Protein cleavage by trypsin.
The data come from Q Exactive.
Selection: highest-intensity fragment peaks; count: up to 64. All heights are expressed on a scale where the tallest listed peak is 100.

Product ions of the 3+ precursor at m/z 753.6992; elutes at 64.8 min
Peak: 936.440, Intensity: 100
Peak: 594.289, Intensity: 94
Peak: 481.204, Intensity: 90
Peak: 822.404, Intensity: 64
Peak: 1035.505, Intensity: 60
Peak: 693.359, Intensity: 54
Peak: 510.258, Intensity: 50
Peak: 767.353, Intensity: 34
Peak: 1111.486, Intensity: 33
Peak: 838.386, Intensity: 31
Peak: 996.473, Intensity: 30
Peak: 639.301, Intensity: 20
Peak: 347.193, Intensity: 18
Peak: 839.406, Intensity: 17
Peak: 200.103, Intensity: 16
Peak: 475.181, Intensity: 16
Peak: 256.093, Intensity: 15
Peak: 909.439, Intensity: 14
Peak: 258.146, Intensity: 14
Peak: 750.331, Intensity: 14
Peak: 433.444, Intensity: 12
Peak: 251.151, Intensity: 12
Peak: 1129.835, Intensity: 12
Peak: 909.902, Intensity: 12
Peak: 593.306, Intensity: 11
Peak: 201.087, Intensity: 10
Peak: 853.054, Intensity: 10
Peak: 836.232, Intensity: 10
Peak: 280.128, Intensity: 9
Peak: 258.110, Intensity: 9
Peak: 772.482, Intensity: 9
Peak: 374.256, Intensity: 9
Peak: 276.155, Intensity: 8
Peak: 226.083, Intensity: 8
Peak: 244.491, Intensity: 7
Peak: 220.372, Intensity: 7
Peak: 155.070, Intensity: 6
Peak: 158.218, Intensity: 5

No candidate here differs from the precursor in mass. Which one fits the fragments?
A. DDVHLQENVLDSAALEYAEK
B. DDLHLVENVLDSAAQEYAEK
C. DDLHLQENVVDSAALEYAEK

Best fit: B
Matched b and y ions by option: 4 for A, 15 for B and 6 for C.

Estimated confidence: 99%
Ions assigned: AQ internal 200.103 | AE internal 201.087 | LH internal 251.151 | QE internal 258.110 | y(2)-18 258.146 | y(2) 276.155 | y(3) 347.193 | b(4) 481.204 | y(4) 510.258 | b(5) 594.289 | y(5) 639.301 | b(6) 693.359 | y(6)-17 750.331 | y(6) 767.353 | b(7) 822.404 | y(7) 838.386 | y(8) 909.439 | b(8) 936.440 | y(9) 996.473 | b(9) 1035.505 | y(10) 1111.486